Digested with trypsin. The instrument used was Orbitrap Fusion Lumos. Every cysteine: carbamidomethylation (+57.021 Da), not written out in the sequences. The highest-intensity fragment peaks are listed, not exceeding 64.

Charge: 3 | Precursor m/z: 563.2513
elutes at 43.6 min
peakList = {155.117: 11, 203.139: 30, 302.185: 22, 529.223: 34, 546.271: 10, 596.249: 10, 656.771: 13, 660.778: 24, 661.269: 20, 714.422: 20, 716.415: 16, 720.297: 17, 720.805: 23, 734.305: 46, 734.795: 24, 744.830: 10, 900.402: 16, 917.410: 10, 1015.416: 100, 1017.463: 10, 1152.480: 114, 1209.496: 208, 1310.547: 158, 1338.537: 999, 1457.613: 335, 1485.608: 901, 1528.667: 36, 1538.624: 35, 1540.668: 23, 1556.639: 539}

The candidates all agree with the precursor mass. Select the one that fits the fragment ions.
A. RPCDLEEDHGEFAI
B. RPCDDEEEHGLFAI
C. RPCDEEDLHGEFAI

It's A: RPCDLEEDHGEFAI. Compare the matched b and y ions: 10 for A, 5 for B and 8 for C.

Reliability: 99%
Peak annotations: y_2 = 203.139 | b_4 = 529.223 | b_10-18^2+ = 596.249 | b_11-18^2+ = 660.778 | b_11-17^2+ = 661.269 | b_12-18^2+ = 734.305 | b_12-17^2+ = 734.795 | b_7 = 900.402 | y_8 = 917.410 | b_8 = 1015.416 | b_9 = 1152.480 | b_10 = 1209.496 | a_11 = 1310.547 | b_11 = 1338.537 | a_12 = 1457.613 | b_12 = 1485.608 | b_13-18 = 1538.624 | b_13 = 1556.639